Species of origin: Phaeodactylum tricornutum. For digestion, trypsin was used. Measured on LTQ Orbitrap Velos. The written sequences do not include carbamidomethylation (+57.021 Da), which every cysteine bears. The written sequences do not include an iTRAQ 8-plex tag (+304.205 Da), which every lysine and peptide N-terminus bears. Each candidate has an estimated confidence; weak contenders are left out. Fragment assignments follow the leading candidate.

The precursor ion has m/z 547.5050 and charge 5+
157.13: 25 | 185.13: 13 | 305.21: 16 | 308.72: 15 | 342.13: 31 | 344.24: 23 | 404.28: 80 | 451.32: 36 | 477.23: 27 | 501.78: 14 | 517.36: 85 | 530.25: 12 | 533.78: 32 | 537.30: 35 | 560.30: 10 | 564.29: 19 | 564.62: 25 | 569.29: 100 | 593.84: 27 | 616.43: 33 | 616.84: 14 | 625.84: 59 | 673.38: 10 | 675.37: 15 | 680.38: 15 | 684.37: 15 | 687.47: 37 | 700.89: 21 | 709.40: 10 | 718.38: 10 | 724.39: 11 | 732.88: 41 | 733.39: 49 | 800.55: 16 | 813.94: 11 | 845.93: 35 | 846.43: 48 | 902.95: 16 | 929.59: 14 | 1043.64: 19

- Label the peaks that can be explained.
  - 477.23: y8++
- 533.78: y9++ +I
- 569.29: y10++ +A
- 625.84: y11++ +I
- 675.37: y12++ +V
- 732.88: y13++ +D
- 845.93: y15++ +PE
- 564.29: y15+++
- 902.95: y16++ +N
- 404.28: b1 +V
- 517.36: b2 +I
- 616.43: b3 +V
- 687.47: b4 +A
- 800.55: b5 +I
- 929.59: b6 +E
- 1043.64: b7 +N
- 501.78: y9-CH4SO++
- 537.30: y10-CH4SO++
- 593.84: y11-CH4SO++
- 700.89: y13-CH4SO++
- 813.94: y15-CH4SO++
- 157.13: internal AI-CO
- 185.13: internal AI
- 342.13: internal PED
- 564.62: y15+++ isotope
- 733.39: y13++ isotope
- 846.43: y15++ isotope

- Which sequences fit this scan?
  VIVAIENPEDVIAISARPYGM(+15.99)R - 0.99

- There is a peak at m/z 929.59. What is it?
  What appears at m/z 929.59 is b6, namely the first 6 residues (VIVAIE), charge 1+.

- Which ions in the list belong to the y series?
  y8, y9, y10, y11, y12, y13, y15 and y16.

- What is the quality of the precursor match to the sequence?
  +1.8 ppm, based on a calculated m/z of 547.5040.

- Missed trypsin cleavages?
  Missed cleavages: none.